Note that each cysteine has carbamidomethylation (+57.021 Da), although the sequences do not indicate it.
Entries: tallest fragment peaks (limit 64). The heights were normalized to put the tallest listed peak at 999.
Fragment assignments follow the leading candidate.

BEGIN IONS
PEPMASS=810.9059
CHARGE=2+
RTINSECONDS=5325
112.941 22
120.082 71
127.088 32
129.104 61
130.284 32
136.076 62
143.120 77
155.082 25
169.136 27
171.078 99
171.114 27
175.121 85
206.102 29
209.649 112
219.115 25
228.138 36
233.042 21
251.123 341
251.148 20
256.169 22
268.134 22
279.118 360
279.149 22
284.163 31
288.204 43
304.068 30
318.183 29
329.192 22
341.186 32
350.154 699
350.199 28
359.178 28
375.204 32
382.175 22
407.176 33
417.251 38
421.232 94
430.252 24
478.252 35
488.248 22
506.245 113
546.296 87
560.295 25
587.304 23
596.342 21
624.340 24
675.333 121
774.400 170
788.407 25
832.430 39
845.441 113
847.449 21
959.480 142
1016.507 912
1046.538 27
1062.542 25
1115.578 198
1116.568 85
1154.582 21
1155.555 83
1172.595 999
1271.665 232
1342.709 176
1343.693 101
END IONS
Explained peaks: 120.082 -> immonium F, 143.120 -> AV-CO internal, 171.114 -> AV internal, 175.121 -> y1, 219.115 -> FA internal, 228.138 -> AVG internal, 251.123 -> a2, 256.169 -> VGV internal, 279.118 -> b2, 288.204 -> y2, 318.183 -> FAV internal, 350.154 -> b3, 375.204 -> FAVG internal, 417.251 -> y3, 478.252 -> a5, 506.245 -> b5, 546.296 -> y4, 587.304 -> b6-H2O, 675.333 -> y5, 774.400 -> y6, 845.441 -> y7, 959.480 -> y8, 1016.507 -> y9, 1115.578 -> y10, 1154.582 -> y11-H2O, 1155.555 -> y11-NH3, 1172.595 -> y11, 1271.665 -> y12, 1342.709 -> y13
Proposed sequence: MFAVGVGNAVEEELR
Conf.: 0.99
Also possible: none
Elemental formula: C70H113N19O23S
Calculated mass: 1619.7977 Da
Mass error: -0.3 ppm
Intensity explained: 80%
Bond coverage: 13 of 14
Protein: Matrilin-1 (Matn1, P51942)
Location: 410-424
Observed mass: 1619.797 Da
Order not shown by the fragments: M1-F2

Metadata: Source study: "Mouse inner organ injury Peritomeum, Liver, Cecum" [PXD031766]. The sample originates from Mus musculus. Recorded for this sample: strain: C57BL/6J; genotype: wild type; material: peritoneum; site: original labeled patch; treatment: surface matrix labeling with NHS-biotin and distant injury; time: 24 hours post injury; extract: streptavidin pulldown of biotin-labeled matrix. The sample was digested using trypsin. Peptides were fragmented with HCD and the spectra were recorded on Q Exactive HF.